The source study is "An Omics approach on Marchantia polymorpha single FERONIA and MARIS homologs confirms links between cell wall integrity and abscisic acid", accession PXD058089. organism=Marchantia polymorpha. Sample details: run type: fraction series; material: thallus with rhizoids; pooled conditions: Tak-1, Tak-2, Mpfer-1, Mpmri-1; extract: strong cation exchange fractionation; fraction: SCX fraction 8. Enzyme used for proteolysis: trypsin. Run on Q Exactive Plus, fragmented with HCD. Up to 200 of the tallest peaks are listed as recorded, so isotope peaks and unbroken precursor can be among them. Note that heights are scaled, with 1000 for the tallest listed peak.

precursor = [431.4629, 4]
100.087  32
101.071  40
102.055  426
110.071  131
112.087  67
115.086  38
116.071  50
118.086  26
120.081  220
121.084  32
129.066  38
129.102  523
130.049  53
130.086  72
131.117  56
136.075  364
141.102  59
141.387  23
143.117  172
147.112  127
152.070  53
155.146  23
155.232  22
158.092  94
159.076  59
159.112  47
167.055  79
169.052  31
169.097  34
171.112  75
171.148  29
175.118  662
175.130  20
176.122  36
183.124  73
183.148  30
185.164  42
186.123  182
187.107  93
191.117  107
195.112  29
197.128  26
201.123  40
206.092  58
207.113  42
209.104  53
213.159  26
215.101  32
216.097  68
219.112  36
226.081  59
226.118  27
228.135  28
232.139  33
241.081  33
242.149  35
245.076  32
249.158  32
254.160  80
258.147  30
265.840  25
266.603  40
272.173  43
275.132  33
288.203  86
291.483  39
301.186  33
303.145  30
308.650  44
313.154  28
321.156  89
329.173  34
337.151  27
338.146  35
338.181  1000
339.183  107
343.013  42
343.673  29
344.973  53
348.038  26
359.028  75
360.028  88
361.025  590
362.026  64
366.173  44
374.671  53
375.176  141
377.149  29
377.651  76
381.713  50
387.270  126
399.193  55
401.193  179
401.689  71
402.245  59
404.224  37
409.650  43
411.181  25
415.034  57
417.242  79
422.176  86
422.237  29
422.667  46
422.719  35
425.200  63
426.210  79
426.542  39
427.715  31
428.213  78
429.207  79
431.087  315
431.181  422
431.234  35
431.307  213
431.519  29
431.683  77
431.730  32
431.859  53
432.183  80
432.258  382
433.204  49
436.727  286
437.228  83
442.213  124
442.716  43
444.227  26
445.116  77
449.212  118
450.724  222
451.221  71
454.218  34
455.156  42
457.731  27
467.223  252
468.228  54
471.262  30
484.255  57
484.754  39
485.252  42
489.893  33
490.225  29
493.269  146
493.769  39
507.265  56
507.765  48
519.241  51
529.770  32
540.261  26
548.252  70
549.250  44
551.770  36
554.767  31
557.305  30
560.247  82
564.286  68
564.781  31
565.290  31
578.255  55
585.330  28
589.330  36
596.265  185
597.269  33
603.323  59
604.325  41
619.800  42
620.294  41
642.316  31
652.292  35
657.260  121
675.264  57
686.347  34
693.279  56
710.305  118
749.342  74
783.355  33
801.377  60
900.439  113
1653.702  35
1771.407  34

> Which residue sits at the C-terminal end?
Arginine, R.

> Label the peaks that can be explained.
175.12 is y1, 338.18 is y2, 467.22 is y3, 596.27 is y4, 710.31 is y5, 519.24 is y8^2+, 186.12 is b2, 429.21 is b4, 557.31 is b5, 686.35 is b6, 343.67 is b6^2+, 801.38 is b7, 401.19 is b7^2+, 900.44 is b8, 450.72 is b8^2+, 507.27 is b9^2+, 564.29 is b10^2+, 158.09 is y1-17, 321.16 is y2-17, 449.21 is y3-18, 578.26 is y4-18, 693.28 is y5-17, 169.10 is b2-17, 783.36 is b7-18, 442.21 is b8-17^2+, 619.80 is b11-18^2+, 620.29 is b11-17^2+, 102.06 is immonium E, 112.09 is immonium R-17, 136.08 is immonium Y, 176.12 is y1 isotope, 339.18 is y2 isotope, 442.72 is b8-17^2+ isotope, 451.22 is b8^2+ isotope, 468.23 is y3 isotope, 507.77 is b9^2+ isotope, 597.27 is y4 isotope

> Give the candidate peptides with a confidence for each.
GKENKEDVLNEEYR, probability 0.99

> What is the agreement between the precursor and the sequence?
theoretical_mz=431.4628; error=+0.3 ppm.

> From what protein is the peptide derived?
Geranylgeranyl transferase type-2 subunit alpha (AXG93_1774s1030, A0A176W1Q8), residues 191 to 204.